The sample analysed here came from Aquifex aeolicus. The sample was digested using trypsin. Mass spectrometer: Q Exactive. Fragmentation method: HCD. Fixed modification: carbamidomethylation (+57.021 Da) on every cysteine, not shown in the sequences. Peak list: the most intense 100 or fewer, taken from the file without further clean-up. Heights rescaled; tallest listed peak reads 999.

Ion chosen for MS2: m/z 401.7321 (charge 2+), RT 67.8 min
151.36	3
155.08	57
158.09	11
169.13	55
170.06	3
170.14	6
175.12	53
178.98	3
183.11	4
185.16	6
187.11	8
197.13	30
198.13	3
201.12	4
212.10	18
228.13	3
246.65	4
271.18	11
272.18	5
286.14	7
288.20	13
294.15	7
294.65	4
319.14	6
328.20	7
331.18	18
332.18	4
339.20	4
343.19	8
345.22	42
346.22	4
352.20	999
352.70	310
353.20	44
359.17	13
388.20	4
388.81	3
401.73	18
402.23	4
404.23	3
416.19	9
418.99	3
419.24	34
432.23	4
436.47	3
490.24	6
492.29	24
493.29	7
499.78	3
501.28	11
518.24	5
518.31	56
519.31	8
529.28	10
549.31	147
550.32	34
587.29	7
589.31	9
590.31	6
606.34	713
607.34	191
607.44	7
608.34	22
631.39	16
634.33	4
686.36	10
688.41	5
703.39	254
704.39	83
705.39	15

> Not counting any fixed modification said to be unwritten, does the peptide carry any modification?
The answer is no.

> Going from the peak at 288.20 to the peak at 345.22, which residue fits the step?
The observed gap, 57.02, agrees with the residue mass of glycine (G), 57.02.

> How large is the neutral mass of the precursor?
M = (m/z − 1.00728) × 2 = 801.450 Da.

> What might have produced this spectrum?
VPGGFGIR
Probability: 99%

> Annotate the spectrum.
internal PG (155.08) | y1-NH3 (158.09) | a2 (169.13) | a2 isotope (170.14) | y1 (175.12) | b2 (197.13) | b2 isotope (198.13) | internal PGG (212.10) | y4++ (246.65) | y2-NH3 (271.18) | y2-NH3 isotope (272.18) | y2 (288.20) | internal GGFG (319.14) | y3-NH3 (328.20) | y3 (345.22) | y3 isotope (346.22) | y7++ (352.20) | y7++ isotope (352.70) | y7++ 2nd isotope (353.20) | internal PGGF (359.17) | precursor++ (401.73) | internal PGGFG (416.19) | y4 (492.29) | y4 isotope (493.29) | internal PGGFGI (529.28) | y5 (549.31) | y5 isotope (550.32) | y6-NH3 (589.31) | y6-NH3 isotope (590.31) | y6 (606.34) | y6 isotope (607.34) | y6 2nd isotope (608.34) | y7-NH3 (686.36) | y7 (703.39) | y7 isotope (704.39) | y7 2nd isotope (705.39)